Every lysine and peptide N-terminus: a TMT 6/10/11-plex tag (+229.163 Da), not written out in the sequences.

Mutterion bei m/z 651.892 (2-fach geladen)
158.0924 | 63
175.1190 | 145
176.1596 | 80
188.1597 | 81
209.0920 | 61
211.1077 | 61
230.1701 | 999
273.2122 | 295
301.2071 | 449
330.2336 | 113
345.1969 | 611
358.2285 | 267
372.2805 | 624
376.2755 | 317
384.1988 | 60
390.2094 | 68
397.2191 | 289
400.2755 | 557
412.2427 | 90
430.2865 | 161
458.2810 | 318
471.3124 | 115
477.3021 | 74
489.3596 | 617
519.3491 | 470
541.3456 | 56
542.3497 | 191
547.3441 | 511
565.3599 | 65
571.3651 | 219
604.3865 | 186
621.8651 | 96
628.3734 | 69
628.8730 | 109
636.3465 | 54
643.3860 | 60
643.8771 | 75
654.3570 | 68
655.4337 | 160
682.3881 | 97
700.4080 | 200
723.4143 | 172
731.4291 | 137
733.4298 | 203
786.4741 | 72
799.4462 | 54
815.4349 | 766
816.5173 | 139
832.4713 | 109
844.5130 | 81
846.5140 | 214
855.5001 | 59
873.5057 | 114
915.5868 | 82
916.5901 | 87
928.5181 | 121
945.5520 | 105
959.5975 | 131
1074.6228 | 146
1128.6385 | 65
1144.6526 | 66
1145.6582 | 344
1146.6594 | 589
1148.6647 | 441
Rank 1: QIAIMSVVGR
Probability correct: 99%
Lower-ranked matches: none close
Modifications: only the fixed ones
Chemical formula: C54[13C]4H104N15[15N]O15S
Calculated monoisotopic mass: 1301.7692 Da
Neutral mass: 1301.769 Da
Fragment ions:
m/z 158.0924: y(1)-17
m/z 175.1190: y(1)
m/z 230.1701: whole tag
m/z 330.2336: a(1)
m/z 358.2285: b(1)
m/z 471.3124: b(2)
m/z 542.3497: b(3)
m/z 655.4337: b(4)
m/z 786.4741: b(5)
m/z 832.4713: y(8)
m/z 855.5001: b(6)-18
m/z 873.5057: b(6)
m/z 945.5520: y(9)

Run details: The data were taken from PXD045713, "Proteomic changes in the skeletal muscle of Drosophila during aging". Sample source (organism): Drosophila melanogaster. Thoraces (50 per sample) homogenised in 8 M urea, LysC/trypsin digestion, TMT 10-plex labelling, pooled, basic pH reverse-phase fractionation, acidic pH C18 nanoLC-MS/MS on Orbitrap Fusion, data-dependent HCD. Sample details: run type: fraction series; strain: w1118; material: thorax (skeletal muscle), male; mixed conditions: age 1 week and 8 weeks; fraction: 10. The digesting enzyme was trypsin. Instrument = Orbitrap Fusion; fragmentation = HCD.